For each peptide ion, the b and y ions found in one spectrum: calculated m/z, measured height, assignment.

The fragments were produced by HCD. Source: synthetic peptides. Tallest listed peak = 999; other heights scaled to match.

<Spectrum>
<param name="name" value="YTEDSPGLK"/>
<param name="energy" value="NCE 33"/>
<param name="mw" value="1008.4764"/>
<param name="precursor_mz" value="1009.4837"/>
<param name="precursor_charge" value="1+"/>
<x>147.1128 260.1969 265.1183 317.2183 394.1609 414.2711 501.3031 509.1878 596.2198 616.3301 693.2726 745.3727 750.2941 846.4203 863.3781</x>
<y>46 64 37 75 10 999 325 40 56 109 11 62 37 47 40</y>
<ann>"y1" "y2" "b2" "y3" "b3" "y4" "y5" "b4" "b5" "y6" "b6" "y7" "b7" "y8" "b8"</ann>
</Spectrum>

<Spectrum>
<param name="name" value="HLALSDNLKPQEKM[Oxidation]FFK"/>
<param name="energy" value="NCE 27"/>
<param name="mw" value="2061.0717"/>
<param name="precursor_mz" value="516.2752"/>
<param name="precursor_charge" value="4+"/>
<x>147.1128 251.1503 294.1812 322.1874 435.2714 475.9235 514.2658 522.3035 535.7706 543.2765 580.9711 588.2850 590.3065 599.8181 604.6502 637.3304 639.3293 642.3449 656.3601 673.8568 713.3816 716.3800 737.9042 751.3734 770.8951 814.4111 864.4574 870.9531 1070.5339</x>
<y>846 819 133 340 470 464 140 120 999 239 396 141 139 405 535 404 161 169 439 122 382 206 78 254 205 662 260 192 118</y>
<ann>"y1" "b2" "y2" "b3" "b4" "y11+++" "y12+++" "b5" "y8++" "y13+++" "y14+++" "y4" "b15+++" "y9++" "y15+++" "b6" "b16+++" "y16+++" "y10++" "b12++" "y11++" "y5" "b13++" "b7" "y12++" "y13++" "b8" "y14++" "y8"</ann>
</Spectrum>

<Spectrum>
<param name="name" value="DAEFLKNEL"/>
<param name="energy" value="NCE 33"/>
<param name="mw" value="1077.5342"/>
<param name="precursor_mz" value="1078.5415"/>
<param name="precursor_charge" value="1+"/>
<x>132.1019 187.0713 316.1139 375.1874 463.1823 503.2824 576.2664 616.3665 704.3614 763.4349 818.4043 892.4775 947.4469 963.5146</x>
<y>3 233 999 43 481 332 122 75 12 31 110 6 67 8</y>
<ann>"y1" "b2" "b3" "y3" "b4" "y4" "b5" "y5" "b6" "y6" "b7" "y7" "b8" "y8"</ann>
</Spectrum>

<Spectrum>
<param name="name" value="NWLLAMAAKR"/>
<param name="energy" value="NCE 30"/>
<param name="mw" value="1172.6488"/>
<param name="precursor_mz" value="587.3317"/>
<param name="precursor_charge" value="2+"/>
<x>175.1190 301.1295 374.2510 380.7285 414.2136 437.2706 445.2881 527.2977 530.3102 576.3286 598.3348 647.3657 760.4498 873.5339</x>
<y>147 664 44 33 586 90 119 65 125 284 32 668 999 849</y>
<ann>"y1" "b2" "y3" "y7++" "b3" "y8++" "y4" "b4" "y9++" "y5" "b5" "y6" "y7" "y8"</ann>
</Spectrum>

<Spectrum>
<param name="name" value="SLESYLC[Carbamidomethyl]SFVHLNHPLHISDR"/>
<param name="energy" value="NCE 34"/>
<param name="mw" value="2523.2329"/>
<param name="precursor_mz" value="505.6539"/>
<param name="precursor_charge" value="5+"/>
<x>175.1190 201.1234 314.1641 330.1660 377.1779 419.2325 490.2620 557.9620 601.3254 611.3055 627.3209 669.8549 719.3891 792.9233 836.4393 837.4577 1088.5596</x>
<y>931 999 587 192 274 492 524 291 278 794 683 921 278 235 356 701 224</y>
<ann>"y1" "b2" "y5++" "b3" "y3" "y7++" "y4" "y14+++" "y10++" "y15+++" "y5" "y11++" "y12++" "y13++" "y14++" "y7" "y9"</ann>
</Spectrum>

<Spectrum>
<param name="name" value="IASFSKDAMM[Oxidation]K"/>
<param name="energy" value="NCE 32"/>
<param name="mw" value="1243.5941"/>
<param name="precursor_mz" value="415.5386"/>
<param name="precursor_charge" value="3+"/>
<x>147.1128 185.1284 294.1482 370.1775 413.6935 425.1887 487.2277 496.2258 530.7437 611.2527 739.3477 826.3798</x>
<y>999 499 142 81 132 114 330 223 523 363 297 547</y>
<ann>"y1" "b2" "y2" "y6++" "y7++" "y3" "y8++" "y4" "y9++" "y5" "y6" "y7"</ann>
</Spectrum>